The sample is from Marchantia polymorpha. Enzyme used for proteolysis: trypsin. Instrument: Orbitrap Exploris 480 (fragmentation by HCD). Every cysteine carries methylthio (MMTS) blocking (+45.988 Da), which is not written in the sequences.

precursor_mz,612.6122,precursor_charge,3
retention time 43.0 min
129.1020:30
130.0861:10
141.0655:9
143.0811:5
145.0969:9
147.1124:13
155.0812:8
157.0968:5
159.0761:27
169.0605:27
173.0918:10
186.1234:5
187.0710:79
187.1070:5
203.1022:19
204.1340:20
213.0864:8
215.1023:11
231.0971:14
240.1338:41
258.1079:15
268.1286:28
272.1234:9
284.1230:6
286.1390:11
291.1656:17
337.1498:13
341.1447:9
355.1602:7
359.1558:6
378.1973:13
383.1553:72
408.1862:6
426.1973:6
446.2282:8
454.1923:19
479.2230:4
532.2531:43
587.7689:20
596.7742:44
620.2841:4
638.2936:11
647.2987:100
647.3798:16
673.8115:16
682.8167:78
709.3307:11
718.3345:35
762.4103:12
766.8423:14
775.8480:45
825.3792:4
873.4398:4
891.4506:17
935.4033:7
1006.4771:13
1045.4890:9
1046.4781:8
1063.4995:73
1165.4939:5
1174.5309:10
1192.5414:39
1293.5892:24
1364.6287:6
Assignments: y1-H2O (129.10); y1-NH3 (130.09); int(AA) (143.08); int(AT-CO) (145.10); y1 (147.11); int(AT-H2O) (155.08); int(GV) (157.10); a2 (159.08); b2-H2O (169.06); int(AT) (173.09); y2-H2O (186.12); b2 (187.07); y2-NH3 (187.11); int(TE-CO) (203.10); y2 (204.13); int(TE-H2O) (213.09); int(VD) (215.10); int(TE) (231.10); int(DAA) (258.11); b3-H2O (268.13); int(GVD) (272.12); b3 (286.14); y3 (291.17); int(DAAT) (359.16); y4 (378.20); b4-H2O (383.16); y8 2+ (446.23); b5-H2O (454.19); y10 2+ (532.25); y11-H2O 2+ (587.77); y11 2+ (596.77); y12-H2O 2+ (638.29); y12 2+ (647.30); y6 (647.38); y13-H2O 2+ (673.81); y13 2+ (682.82); y14-H2O 2+ (709.33); y14 2+ (718.33); y7 (762.41); y15-H2O 2+ (766.84); y15 2+ (775.85); y16 2+ (825.38); y8-H2O (873.44); y8 (891.45); y9 (1006.48); y10-H2O (1045.49); y10-NH3 (1046.48); y10 (1063.50); y11-H2O (1174.53); y11 (1192.54); y12 (1293.59); y13 (1364.63)
Best hit: EGVDAATEGDEDRLSSGK (0.99)
Theoretical neutral mass: 1834.8181 Da
Precursor error: -1.8 ppm
Matched intensity: 91%
Cleavages seen: 15 of 17
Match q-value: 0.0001
Protein match: Uncharacterized protein (AXG93_4831s1400, A0A176W8N4)
Taxon: Marchantia polymorpha